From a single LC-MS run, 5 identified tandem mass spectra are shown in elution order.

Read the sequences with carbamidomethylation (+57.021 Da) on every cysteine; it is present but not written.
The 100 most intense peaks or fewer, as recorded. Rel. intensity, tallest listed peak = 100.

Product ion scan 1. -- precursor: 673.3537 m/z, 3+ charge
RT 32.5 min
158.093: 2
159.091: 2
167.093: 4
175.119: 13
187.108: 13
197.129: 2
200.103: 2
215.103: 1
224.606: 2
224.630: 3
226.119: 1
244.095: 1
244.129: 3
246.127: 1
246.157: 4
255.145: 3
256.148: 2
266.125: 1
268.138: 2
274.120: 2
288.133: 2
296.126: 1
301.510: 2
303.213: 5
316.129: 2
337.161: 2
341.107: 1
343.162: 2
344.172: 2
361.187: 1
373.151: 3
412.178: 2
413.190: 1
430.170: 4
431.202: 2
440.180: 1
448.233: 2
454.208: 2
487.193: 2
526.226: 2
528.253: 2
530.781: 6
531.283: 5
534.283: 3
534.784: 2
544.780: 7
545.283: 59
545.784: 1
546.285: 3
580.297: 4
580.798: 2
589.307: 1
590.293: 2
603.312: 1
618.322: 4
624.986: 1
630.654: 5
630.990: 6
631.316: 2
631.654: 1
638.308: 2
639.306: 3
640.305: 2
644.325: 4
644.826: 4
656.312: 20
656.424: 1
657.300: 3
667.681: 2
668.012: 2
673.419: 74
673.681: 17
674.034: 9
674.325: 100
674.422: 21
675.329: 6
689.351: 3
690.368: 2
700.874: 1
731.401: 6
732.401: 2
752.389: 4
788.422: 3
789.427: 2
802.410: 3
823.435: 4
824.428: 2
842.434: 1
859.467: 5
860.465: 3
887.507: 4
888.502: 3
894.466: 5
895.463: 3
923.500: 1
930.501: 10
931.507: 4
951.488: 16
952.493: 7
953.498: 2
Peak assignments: y2 at 303.213, y5 at 618.322, y6 at 731.401, y7 at 859.467, y8 at 930.501, y9++ at 534.283, y13++ at 690.368, b2 at 268.138, b4 at 526.226, b5 at 639.306, b6 at 752.389, b7 at 823.435, b8 at 894.466, b9 at 951.488, b10++ at 544.780, b11++ at 580.297, b12++ at 644.325, b13++ at 700.874, y7-NH3 at 842.434, y11-H2O++ at 589.307, a9 at 923.500, p-NH3+++ at 667.681, int(AAG) at 200.103, int(AGH) at 266.125, int(HAQ) at 337.161, y9++ iso1 at 534.784, b11++ iso1 at 580.798, b5 iso1 at 640.305, b12++ iso1 at 644.826, p-NH3+++ iso1 at 668.012, y6 iso1 at 732.401, y7 iso1 at 860.465, b8 iso1 at 895.463, y8 iso1 at 931.507, b9 iso1 at 952.493, b9 iso2 at 953.498
Suggested sequence: (-17.03)-QREEIIAAGHAQIEADRK 85% or (-17.03)-QREEIIAAGHAQLEADRK 15%
I/L variants: identical fragment masses.
Mods: cyclisation to pyroglutamate on the N-terminus | Formula: C85H140N28O29 | Precursor error: +2.6 ppm | Source protein: ATP synthase subunit b (atpF, A0ABY6IEN9) | Protein's organism: Streptomyces peucetius

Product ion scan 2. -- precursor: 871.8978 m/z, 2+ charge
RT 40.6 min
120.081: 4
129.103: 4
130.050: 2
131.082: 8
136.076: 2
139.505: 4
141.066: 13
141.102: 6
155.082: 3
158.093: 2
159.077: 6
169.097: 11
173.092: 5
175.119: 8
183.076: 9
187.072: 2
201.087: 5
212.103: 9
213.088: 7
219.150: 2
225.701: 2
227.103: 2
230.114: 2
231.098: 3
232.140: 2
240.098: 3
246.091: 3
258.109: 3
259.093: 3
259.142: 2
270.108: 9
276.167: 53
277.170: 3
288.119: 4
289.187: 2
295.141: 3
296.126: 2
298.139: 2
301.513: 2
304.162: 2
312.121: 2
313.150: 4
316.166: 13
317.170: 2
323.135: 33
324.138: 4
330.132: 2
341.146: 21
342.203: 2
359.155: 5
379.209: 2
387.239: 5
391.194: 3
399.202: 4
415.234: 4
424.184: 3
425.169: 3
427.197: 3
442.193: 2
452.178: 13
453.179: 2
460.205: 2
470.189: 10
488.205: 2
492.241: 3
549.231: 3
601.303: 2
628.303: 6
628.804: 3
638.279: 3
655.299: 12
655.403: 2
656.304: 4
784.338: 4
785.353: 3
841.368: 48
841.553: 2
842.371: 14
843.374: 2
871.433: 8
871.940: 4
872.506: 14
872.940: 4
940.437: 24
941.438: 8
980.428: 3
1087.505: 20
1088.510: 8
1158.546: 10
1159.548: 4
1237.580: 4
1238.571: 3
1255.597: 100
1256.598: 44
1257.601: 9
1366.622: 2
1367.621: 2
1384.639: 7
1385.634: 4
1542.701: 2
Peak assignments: y1 at 175.119, y2 at 276.167, y3 at 391.194, y4 at 492.241, y5 at 655.299, y7 at 841.368, y8 at 940.437, y9 at 1087.505, y10 at 1158.546, y11 at 1255.597, y11++ at 628.303, y12 at 1384.639, y14 at 1542.701, b2 at 201.087, b3 at 258.109, b4 at 359.155, y1-NH3 at 158.093, y2-NH3 at 259.142, y11-H2O at 1237.580, y12-H2O at 1366.622, y12-NH3 at 1367.621, b2-H2O at 183.076, b3-H2O at 240.098, b4-H2O at 341.146, b5-H2O at 470.189, b7-H2O at 638.279, b8-H2O at 785.353, a2 at 173.092, a3 at 230.114, int(GT-CO) at 131.082, int(GT-H2O) at 141.066, int(PA-CO) at 141.102, int(GT) at 159.077, int(PA) at 169.097, int(GE) at 187.072, int(TE-H2O) at 213.088, int(EP) at 227.103, int(TE) at 231.098, int(GTE-H2O) at 270.108, int(GTE) at 288.119, int(EPA) at 298.139, int(PAF) at 316.166, int(PAFV) at 415.234, int(PAFVGE) at 601.303, F immonium at 120.081, Y immonium at 136.076, y2 iso1 at 277.170, int(PAF) iso1 at 317.170, y11++ iso1 at 628.804, y5 iso1 at 656.304, y7 iso1 at 842.371, y7 iso2 at 843.374, y8 iso1 at 941.438, y9 iso1 at 1088.510, y10 iso1 at 1159.548, y11 iso1 at 1256.598, y11 iso2 at 1257.601, y12 iso1 at 1385.634
Suggested sequence: EAGTEPAFVGEYTDTR 99%
Mods: none | Formula: C75H111N19O29 | Precursor error: +0.9 ppm

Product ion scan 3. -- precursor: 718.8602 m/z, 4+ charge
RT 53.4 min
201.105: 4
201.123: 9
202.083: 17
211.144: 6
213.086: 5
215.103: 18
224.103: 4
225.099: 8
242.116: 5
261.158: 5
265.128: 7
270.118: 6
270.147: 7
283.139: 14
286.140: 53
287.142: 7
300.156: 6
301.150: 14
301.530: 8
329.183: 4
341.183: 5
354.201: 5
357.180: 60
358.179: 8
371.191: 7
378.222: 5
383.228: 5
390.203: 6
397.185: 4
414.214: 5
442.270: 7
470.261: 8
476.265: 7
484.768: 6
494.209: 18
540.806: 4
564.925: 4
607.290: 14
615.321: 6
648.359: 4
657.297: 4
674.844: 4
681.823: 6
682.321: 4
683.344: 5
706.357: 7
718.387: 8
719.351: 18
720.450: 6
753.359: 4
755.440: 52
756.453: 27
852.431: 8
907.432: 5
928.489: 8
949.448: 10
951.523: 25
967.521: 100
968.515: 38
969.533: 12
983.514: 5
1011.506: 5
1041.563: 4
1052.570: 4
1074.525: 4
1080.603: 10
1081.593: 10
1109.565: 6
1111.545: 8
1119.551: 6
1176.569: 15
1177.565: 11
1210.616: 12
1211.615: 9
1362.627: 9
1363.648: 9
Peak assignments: y2 at 270.118, y4 at 494.209, y5 at 607.290, y6 at 706.357, y8 at 949.448, y10 at 1119.551, y11 at 1176.569, y12 at 1362.627, y12++ at 681.823, b2 at 202.083, b3 at 301.150, b3-H2O at 283.139, y12++ iso1 at 682.321, y11 iso1 at 1177.565
Suggested sequence: NSVTGTVEARPNNAVWGGLNEVLHSHN 90%
Mods: none | Formula: C122H190N40O41 | Precursor error: +3.6 ppm
Likely interfering peptide: DVAALPDPVGEVVR [z=2] - b2 at 215.103, b3 at 286.140, b5 at 470.261, y7 at 755.440, y9 at 967.521, y10 at 1080.603

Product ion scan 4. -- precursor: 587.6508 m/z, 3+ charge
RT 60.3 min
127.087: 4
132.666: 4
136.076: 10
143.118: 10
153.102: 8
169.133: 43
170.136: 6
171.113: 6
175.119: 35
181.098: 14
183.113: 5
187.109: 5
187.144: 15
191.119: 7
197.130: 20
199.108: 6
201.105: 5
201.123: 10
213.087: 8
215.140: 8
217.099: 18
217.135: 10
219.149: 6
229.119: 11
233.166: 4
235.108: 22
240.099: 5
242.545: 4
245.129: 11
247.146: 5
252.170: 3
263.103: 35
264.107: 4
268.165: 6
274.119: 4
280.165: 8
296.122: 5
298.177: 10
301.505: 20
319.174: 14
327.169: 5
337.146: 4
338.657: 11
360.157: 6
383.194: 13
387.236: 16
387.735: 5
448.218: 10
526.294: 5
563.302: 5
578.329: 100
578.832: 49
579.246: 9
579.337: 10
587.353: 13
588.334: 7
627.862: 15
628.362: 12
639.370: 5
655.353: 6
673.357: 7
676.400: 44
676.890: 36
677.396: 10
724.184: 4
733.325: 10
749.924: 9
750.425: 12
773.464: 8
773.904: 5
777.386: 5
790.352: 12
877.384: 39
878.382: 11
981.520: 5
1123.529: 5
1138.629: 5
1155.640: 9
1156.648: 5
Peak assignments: y1 at 175.119, y6 at 773.464, y6++ at 387.236, y10 at 1155.640, y10++ at 578.329, y11++ at 627.862, y13++ at 749.924, b2 at 263.103, y10-NH3 at 1138.629, a2 at 235.108, int(PVA) at 268.165, int(DFP) at 360.157, int(PVAD) at 383.194, b2 iso1 at 264.107, y6++ iso1 at 387.735, y10++ iso1 at 578.832, y10++ iso2 at 579.337, y11++ iso1 at 628.362, y13++ iso1 at 750.425, y10 iso1 at 1156.648
Suggested sequence: FDFPVPVADVTELRR 90%
Mods: none | Formula: C81H125N21O23 | Precursor error: +2.8 ppm

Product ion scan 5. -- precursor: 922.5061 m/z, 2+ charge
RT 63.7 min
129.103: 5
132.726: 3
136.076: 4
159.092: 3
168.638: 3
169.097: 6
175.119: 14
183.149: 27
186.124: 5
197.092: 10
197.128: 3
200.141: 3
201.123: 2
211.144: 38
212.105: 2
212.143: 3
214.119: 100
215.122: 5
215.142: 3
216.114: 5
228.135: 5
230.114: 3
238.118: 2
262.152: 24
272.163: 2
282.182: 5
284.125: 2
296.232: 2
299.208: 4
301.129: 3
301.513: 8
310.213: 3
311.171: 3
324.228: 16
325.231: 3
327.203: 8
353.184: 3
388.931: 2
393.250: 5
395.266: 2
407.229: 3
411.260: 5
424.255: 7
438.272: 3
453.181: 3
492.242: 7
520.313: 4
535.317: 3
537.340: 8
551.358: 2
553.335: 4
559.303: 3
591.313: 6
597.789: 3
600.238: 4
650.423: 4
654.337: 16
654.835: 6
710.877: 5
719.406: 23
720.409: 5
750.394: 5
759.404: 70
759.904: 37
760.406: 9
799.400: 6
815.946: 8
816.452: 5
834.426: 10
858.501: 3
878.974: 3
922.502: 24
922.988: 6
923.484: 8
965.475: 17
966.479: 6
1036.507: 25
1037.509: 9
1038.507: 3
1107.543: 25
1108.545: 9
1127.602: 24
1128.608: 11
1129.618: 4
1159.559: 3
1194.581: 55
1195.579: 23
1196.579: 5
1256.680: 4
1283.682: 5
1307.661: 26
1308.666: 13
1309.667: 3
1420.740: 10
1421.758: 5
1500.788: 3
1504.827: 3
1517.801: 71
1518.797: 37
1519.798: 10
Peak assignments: y1 at 175.119, y2 at 262.152, y4 at 492.242, y5 at 591.313, y6 at 719.406, y7 at 834.426, y8 at 965.475, y9 at 1036.507, y10 at 1107.543, y11 at 1194.581, y11++ at 597.789, y12 at 1307.661, y12++ at 654.337, y13 at 1420.740, y13++ at 710.877, y14 at 1517.801, y14++ at 759.404, y15++ at 815.946, b2 at 214.119, b3 at 327.203, b4 at 424.255, b5 at 537.340, b6 at 650.423, y14-NH3 at 1500.788, y14-H2O++ at 750.394, b2-NH3 at 197.092, b4-NH3 at 407.229, b5-NH3 at 520.313, a2 at 186.124, a3 at 299.208, p++ at 922.502, int(IP-CO) at 183.149, int(NI-CO) at 200.141, int(LS) at 201.123, int(IP) at 211.144, int(SAA-H2O) at 212.105, int(NI) at 228.135, int(SAA) at 230.114, int(LSA) at 272.163, int(IPL) at 324.228, int(PLLS) at 411.260, int(NIPL) at 438.272, int(PLLSAA) at 553.335, b2 iso1 at 215.122, int(IPL) iso1 at 325.231, y12++ iso1 at 654.835, y6 iso1 at 720.409, y14++ iso1 at 759.904, y14++ iso2 at 760.406, y15++ iso1 at 816.452, y8 iso1 at 966.479, y9 iso1 at 1037.509, y9 iso2 at 1038.507, y10 iso1 at 1108.545, y11 iso1 at 1195.579, y11 iso2 at 1196.579, y12 iso1 at 1308.666, y12 iso2 at 1309.667, y14 iso1 at 1518.797, y14 iso2 at 1519.798
Suggested sequence: VNIPLLSAAMDKVTESR 99%
Mods: none | Formula: C79H138N22O26S | Precursor error: +5.6 ppm | Source protein: Inosine-5'-monophosphate dehydrogenase (guaB, A0ABY6IA49) | Protein's organism: Streptomyces peucetius

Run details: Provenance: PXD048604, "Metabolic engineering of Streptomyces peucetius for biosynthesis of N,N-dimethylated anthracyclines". Origin (species): Streptomyces peucetius subsp. caesius. Digest: trypsin. The spectra come from Q Exactive HF, and fragmentation was by HCD.